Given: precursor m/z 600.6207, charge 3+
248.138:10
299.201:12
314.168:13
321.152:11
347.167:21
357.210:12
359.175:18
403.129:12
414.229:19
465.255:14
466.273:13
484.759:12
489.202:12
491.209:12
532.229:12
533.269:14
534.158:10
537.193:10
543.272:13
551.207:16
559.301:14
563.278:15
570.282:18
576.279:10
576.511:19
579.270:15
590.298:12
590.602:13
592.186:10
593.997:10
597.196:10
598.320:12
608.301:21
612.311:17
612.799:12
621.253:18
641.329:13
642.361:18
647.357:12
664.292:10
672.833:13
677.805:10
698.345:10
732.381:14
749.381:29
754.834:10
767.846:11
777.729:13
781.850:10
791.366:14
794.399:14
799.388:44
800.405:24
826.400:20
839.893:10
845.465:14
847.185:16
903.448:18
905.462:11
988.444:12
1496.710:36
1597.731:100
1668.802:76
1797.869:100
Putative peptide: MATC[+57.0215]LSQLYHEYKR
Posterior probability: 0.99
Next best: n/a
Modified residues: carbamidomethylation on C4; Formula: C78H122N22O23S2; Precursor error: -5.1 ppm; Cleavages seen: 7 of 13
Ions assigned:
248.138:10 "n/a"
299.201:12 "n/a"
314.168:13 "n/a"
321.152:11 "n/a"
347.167:21 "n/a"
357.210:12 "n/a"
359.175:18 "n/a"
403.129:12 "n/a"
414.229:19 "n/a"
465.255:14 "n/a"
466.273:13 "y3"
484.759:12 "n/a"
489.202:12 "n/a"
491.209:12 "n/a"
532.229:12 "n/a"
533.269:14 "n/a"
534.158:10 "n/a"
537.193:10 "n/a"
543.272:13 "n/a"
551.207:16 "n/a"
559.301:14 "n/a"
563.278:15 "n/a"
570.282:18 "n/a"
576.279:10 "n/a"
576.511:19 "n/a"
579.270:15 "n/a"
590.298:12 "n/a"
590.602:13 "n/a"
592.186:10 "n/a"
593.997:10 "n/a"
597.196:10 "n/a"
598.320:12 "n/a"
608.301:21 "n/a"
612.311:17 "y9²⁺"
612.799:12 "n/a"
621.253:18 "n/a"
641.329:13 "n/a"
642.361:18 "n/a"
647.357:12 "n/a"
664.292:10 "b6"
672.833:13 "n/a"
677.805:10 "n/a"
698.345:10 "n/a"
732.381:14 "y5"
749.381:29 "n/a"
754.834:10 "n/a"
767.846:11 "n/a"
777.729:13 "n/a"
781.850:10 "n/a"
791.366:14 "n/a"
794.399:14 "n/a"
799.388:44 "y12²⁺"
800.405:24 "n/a"
826.400:20 "y13-NH3²⁺"
839.893:10 "n/a"
845.465:14 "n/a"
847.185:16 "n/a"
903.448:18 "n/a"
905.462:11 "n/a"
988.444:12 "n/a"
1496.710:36 "y11"
1597.731:100 "n/a"
1668.802:76 "y13"
1797.869:100 "n/a"

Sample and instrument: Protease used: trypsin.